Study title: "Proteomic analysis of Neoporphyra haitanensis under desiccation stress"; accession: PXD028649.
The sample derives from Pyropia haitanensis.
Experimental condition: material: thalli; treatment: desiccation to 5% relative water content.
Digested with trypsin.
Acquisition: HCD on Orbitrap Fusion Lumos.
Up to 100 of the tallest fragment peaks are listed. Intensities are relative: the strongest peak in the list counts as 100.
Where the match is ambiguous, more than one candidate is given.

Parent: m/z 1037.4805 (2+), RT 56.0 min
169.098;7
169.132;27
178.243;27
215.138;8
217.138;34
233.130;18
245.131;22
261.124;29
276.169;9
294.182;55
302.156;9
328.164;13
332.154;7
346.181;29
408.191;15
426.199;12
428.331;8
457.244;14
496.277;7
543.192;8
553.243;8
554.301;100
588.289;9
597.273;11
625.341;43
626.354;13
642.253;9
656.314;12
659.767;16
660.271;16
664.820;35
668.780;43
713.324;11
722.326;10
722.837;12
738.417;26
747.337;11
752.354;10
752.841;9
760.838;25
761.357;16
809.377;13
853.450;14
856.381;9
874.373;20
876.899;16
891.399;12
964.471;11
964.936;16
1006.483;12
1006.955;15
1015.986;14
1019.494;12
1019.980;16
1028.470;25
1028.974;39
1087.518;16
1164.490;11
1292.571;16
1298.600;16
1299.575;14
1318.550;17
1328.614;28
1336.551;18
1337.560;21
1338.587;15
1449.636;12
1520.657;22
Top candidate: LMTLGDDGPSPVDIAPYFK + a calcium ion in place of two protons (+37.947 Da) (site open)
Confidence: very likely, 90%
Source protein: PrxR (A0A0A7U1B7); Location: 16-34; Measured neutral mass: 2072.946 Da
Peak identities:
* 554.301 = y4+
* 294.182 = y2+
* 625.341 = y5+
* 1028.974 = precursor-NH3++
* 664.820 = y12++
* 217.138 = a2+
* 261.124 = int PY
* 346.181 = b3+
* 1328.614 = y12+
* 738.417 = y6+
* 1028.470 = precursor-H2O++
* 245.131 = b2+
* 1520.657 = b15+
* 1337.560 = b13+ isotope
* 874.373 = y7-NH3+
* 1336.551 = b13+
* 233.130 = int PY-CO
* 1318.550 = b13-H2O+
* 1087.518 = y9+
* 408.191 = int PYF
* 457.244 = y3+
* 328.164 = b3-H2O+
* 1449.636 = b14+
* 891.399 = y7+
* 713.324 = y13-H2O++
* 722.326 = y13++
* 856.381 = y16-NH3++
* 215.138 = int TL
* 169.098 = int AP